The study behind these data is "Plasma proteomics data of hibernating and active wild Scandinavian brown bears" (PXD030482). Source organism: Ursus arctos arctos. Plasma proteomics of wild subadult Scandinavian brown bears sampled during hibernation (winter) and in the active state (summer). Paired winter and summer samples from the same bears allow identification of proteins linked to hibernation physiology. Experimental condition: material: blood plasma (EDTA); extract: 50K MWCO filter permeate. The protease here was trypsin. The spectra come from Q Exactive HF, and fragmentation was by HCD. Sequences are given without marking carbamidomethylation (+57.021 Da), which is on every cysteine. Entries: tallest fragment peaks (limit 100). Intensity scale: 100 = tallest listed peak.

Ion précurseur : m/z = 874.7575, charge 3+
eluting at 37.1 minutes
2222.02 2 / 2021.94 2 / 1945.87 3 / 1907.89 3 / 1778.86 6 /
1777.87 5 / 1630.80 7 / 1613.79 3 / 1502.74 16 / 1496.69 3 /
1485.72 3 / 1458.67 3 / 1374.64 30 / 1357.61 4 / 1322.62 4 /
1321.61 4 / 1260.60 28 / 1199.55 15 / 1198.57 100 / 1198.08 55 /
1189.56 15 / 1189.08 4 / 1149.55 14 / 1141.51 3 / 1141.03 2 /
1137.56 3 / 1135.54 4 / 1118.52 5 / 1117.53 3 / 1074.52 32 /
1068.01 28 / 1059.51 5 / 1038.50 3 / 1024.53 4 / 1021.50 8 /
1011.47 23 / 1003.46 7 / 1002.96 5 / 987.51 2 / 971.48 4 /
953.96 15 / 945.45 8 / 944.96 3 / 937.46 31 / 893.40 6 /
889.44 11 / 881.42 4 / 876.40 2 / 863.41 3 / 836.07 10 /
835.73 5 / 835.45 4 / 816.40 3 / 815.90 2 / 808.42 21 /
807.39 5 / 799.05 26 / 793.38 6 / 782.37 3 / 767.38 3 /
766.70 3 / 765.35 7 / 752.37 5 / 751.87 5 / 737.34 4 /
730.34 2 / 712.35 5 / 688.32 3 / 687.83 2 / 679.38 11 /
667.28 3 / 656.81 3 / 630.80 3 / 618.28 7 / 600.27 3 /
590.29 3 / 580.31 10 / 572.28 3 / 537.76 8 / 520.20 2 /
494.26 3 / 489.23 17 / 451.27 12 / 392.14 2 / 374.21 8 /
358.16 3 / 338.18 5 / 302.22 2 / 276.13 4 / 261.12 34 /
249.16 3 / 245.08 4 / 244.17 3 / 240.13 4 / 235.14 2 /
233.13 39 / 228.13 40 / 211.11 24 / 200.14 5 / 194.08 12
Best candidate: VQPYLDEFQKNWHEEVELYR
Chance of being right: 0.99
PTMs: none
Molecular formula: C121H172N30O36
Monoisotopic mass: 2621.2551 Da
Precursor mass error: -1.7 ppm
Share of listed intensity explained: 80%
Backbone bonds with an ion: 17 of 19
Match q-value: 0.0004
Observed mass: 2621.251 Da
Residues the ladder does not order: V1-Q2, Y19-R20
Annotation: 338.18 y2; 451.27 y3; 580.31 y4; 679.38 y5; 808.42 y6; 937.46 y7; 1074.52 y8; 537.76 y8^2; 1260.60 y9; 630.80 y9^2; 1374.64 y10; 687.83 y10^2; 1502.74 y11; 751.87 y11^2; 1630.80 y12; 815.90 y12^2; 1777.87 y13; 889.44 y13^2; 953.96 y14^2; 2021.94 y15; 1011.47 y15^2; 1068.01 y16^2; 1149.55 y17^2; 766.70 y17^3; 1198.08 y18^2; 799.05 y18^3; 228.13 b2; 1357.61 y10-NH3; 1485.72 y11-NH3; 1613.79 y12-NH3; 807.39 y12-NH3^2; 944.96 y14-H2O^2; 945.45 y14-NH3^2; 1002.96 y15-NH3^2; 1141.03 y17-NH3^2; 1189.56 y18-NH3^2; 211.11 b2-NH3; 200.14 a2; 233.13 PY-CO internal; 245.08 DE internal; 261.12 PY internal; 276.13 FQ internal; 358.16 LDE internal; 374.21 PYL internal; 489.23 PYLD internal; 520.20 DEFQ internal; 618.28 PYLDE internal; 765.35 PYLDEF internal; 752.37 y11^2 isotope; 816.40 y12^2 isotope; 1003.46 y15-NH3^2 isotope; 1198.57 y18^2 isotope; 1778.86 y13 isotope